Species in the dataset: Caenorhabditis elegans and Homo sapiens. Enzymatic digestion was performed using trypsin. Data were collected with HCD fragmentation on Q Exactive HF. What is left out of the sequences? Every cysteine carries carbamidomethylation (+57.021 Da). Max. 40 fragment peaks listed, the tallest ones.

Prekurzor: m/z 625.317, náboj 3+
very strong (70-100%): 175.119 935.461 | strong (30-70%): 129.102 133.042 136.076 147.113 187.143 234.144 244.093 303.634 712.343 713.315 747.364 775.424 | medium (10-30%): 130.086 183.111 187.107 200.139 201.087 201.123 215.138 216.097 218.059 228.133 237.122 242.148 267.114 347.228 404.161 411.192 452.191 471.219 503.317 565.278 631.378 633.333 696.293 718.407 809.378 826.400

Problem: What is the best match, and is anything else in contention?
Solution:
1) NENLQNLLCGSGAGVISK	secure

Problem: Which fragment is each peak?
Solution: [(129.10, "y1-H2O"), (130.09, "y1-NH3"), (133.04, "imm(C(cam))"), (147.11, "y1"), (183.11, "internal-IS-H2O"), (200.14, "internal-NL-CO"), (201.12, "internal-IS"), (215.14, "y4-NH3^2"), (216.10, "a2"), (218.06, "internal-CG"), (228.13, "internal-NL"), (234.14, "y2"), (242.15, "internal-LQ"), (244.09, "b2"), (347.23, "y3"), (471.22, "b4"), (503.32, "y5"), (631.38, "y7"), (696.29, "b6-NH3"), (713.32, "b6"), (718.41, "y8"), (775.42, "y9"), (809.38, "b7-NH3"), (826.40, "b7"), (935.46, "y10")]